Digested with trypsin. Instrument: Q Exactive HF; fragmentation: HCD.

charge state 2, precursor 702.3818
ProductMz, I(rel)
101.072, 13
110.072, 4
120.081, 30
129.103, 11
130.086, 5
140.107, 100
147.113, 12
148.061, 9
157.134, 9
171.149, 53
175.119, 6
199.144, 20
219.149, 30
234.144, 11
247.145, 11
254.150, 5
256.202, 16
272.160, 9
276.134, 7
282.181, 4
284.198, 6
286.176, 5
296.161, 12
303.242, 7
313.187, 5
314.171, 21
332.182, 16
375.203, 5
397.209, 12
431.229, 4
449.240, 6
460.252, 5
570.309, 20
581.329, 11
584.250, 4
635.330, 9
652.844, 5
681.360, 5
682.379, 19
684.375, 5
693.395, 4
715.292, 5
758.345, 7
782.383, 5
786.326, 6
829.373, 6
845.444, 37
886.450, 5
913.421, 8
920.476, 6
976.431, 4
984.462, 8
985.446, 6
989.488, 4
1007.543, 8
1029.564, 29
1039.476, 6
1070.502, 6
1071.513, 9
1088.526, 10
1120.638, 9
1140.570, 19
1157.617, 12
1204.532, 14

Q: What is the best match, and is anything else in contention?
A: VFQK[Propionyl]YTK[Propionyl]YSK
P(correct): 90%
Other candidates: none

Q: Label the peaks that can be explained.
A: y6 = 845.444, imm(F) = 120.081, a2 = 219.149, y7 = 1029.564, y8-H2O++ = 570.309, y5 = 682.379, imm(Q) = 101.072, y3 = 397.209, y1 = 147.113, y8 = 1157.617, y4 = 581.329, b2 = 247.145, y2 = 234.144, y1-H2O = 129.103, internal-K[Propionyl]YT = 449.240, b3 = 375.203, y1-NH3 = 130.086, y9++ = 652.844, internal-K[Propionyl]YT-H2O = 431.229

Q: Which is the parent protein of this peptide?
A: Annexin A1 (ANXA1, P04083), residues 236 to 245.